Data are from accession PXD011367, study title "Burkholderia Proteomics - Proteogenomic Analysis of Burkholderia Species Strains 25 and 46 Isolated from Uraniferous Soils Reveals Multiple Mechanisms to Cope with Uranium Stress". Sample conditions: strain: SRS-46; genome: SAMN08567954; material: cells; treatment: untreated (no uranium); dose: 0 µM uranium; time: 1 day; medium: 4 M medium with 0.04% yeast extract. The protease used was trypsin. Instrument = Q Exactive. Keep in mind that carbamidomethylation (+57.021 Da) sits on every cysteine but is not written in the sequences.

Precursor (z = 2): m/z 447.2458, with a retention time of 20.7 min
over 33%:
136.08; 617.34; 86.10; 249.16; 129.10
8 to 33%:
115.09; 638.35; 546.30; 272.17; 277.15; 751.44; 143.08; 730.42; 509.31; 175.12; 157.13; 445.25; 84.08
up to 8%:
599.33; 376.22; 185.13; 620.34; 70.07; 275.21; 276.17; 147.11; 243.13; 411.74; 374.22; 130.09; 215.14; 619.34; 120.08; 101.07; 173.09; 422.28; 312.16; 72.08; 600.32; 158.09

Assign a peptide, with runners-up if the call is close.
YLATAQAR
Est. probability: 99%

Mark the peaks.
  86.10 imm(L/I)
  101.07 imm(Q)
  136.08 imm(Y)
  157.13 int LA-28
  158.09 y1-17
  173.09 int AT
  175.12 y1
  185.13 int LA
  249.16 a2
  277.15 b2
  374.22 y3
  445.25 y4
  546.30 y5
  599.33 y6-18
  600.32 y6-17
  617.34 y6
  730.42 y7
Apparently also in the isolation window: AAIESFKK (2+), giving b2 143.08, y1 147.11, y2 275.21, y3 422.28, y4 509.31, y5 638.35, y6 751.44